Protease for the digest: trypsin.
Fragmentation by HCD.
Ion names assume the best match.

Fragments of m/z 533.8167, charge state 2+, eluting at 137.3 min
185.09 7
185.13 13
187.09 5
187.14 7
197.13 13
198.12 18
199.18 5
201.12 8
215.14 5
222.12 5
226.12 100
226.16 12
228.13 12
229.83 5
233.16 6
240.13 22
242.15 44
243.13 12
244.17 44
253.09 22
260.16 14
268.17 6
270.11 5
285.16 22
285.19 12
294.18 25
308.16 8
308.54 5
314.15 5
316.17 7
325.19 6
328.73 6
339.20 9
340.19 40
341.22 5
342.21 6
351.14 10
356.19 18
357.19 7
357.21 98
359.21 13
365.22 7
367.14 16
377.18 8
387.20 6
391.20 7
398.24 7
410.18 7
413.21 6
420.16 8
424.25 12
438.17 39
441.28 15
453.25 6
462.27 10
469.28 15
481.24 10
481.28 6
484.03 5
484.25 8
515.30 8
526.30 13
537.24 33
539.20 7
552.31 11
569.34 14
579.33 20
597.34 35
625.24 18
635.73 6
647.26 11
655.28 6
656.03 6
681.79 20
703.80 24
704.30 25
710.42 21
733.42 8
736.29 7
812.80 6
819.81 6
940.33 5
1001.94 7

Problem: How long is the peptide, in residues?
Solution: The peptide is 11 residues long.

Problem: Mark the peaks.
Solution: b2 (185.13), int AGV (228.13), b3 (242.15), y2-NH3 (243.13), y2 (260.16), int GVQ (285.16), y3-H2O (339.20), y3-NH3 (340.19), int VQI (341.22), int AGVQ (356.19), y3 (357.21), int GVQI (398.24), a6 (441.28), b6 (469.28), a7 (569.34), b7-H2O (579.33), b7 (597.34), b8 (710.42)

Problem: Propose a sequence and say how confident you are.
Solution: LAGAGVQIPQI
Confidence in the match: confident
Also possible: none found

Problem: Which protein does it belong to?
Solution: Uncharacterized protein (CT1812, Q8KBH5), residues 237 to 247.

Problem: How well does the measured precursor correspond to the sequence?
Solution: The calculated value is m/z 533.8164, and the resulting error is +0.6 ppm.

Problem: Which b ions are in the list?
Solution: b2, b3, b6, b7 and b8.